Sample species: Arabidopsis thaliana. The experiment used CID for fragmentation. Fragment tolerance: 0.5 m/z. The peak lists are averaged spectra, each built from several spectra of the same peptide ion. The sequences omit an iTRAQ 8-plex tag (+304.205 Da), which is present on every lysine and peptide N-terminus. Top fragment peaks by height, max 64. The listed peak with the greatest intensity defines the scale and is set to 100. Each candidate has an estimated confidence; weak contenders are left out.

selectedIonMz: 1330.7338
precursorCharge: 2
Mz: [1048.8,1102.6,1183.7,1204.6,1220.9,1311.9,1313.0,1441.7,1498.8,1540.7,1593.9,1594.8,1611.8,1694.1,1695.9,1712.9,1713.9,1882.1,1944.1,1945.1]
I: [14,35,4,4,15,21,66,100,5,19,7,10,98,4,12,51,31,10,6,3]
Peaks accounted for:
* 1102.6 = b8-H2O
* 1441.7 = y10
* 1540.7 = y11
* 1593.9 = b12-H2O
* 1594.8 = b12-NH3
* 1611.8 = b12
* 1695.9 = b13-NH3
* 1712.9 = b13
* 1713.9 = b13 isotope
* 1944.1 = y15
* 1945.1 = y15 isotope
Peptide candidates:
- VTIVQSSTVYNDTPATIDK, 60%
- VTIVQSSTVYNDTPATLDK, 30%
The I/L forms fit the peaks equally well.